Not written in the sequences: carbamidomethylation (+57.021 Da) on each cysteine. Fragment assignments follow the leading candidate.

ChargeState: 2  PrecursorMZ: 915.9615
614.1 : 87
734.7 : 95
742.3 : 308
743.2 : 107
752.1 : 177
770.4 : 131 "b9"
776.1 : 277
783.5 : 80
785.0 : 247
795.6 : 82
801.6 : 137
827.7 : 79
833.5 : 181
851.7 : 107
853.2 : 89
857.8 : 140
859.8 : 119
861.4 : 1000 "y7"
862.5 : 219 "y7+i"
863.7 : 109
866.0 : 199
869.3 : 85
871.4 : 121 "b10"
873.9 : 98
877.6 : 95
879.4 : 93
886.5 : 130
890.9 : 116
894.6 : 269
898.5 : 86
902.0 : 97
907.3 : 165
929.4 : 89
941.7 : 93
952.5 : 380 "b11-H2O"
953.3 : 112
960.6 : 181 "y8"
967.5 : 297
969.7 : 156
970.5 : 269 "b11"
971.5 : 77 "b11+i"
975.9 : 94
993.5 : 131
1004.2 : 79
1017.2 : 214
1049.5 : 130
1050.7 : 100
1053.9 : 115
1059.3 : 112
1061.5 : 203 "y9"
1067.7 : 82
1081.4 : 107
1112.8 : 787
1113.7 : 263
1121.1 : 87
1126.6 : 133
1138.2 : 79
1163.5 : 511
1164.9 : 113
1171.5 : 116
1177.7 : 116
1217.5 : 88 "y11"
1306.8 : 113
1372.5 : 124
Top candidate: SAGVAEVGVTVPDTITEW
Confidence in the match: 90%
Alternative assignments: none
PTMs: none | Monoisotopic mass: 1829.9047 Da | Mass error: +2.0 ppm | Share of listed intensity explained: 25% | Backbone bonds with an ion: 4 of 17 | Source protein: Alpha-2-macroglobulin (A2M, P01023) | Protein's organism: Homo sapiens | Specificity: one end was not made by the enzyme

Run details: Sample: Homo sapiens. The sample was digested using chymotrypsin. Precursors were fragmented using CID. The fragment scans are low resolution (about ±0.5 m/z).